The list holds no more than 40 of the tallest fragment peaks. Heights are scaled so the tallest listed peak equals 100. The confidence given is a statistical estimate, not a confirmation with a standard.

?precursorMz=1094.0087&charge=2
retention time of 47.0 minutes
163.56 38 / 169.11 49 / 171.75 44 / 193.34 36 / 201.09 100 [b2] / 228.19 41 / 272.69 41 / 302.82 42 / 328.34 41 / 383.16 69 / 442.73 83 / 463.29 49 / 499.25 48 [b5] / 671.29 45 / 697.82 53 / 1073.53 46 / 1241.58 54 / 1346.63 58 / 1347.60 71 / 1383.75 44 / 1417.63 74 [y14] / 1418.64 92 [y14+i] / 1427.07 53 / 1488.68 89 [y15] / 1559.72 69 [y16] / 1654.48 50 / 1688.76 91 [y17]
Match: AEVQAEAAAADNGVEETDTPAK
Estimated confidence: fairly confident
Mods: none
Molecular formula: C89H143N25O39
Calculated mass: 2185.9975 Da
Mass error: +2.4 ppm
Backbone bonds with an ion: 5 of 21
Observed mass: 2186.003 Da

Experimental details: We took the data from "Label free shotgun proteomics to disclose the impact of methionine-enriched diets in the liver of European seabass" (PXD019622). Species of origin: Dicentrarchus labrax. Conditions of this sample: material: liver; time: 85 days of feeding. Cleaved with trypsin. MS used: Q Exactive.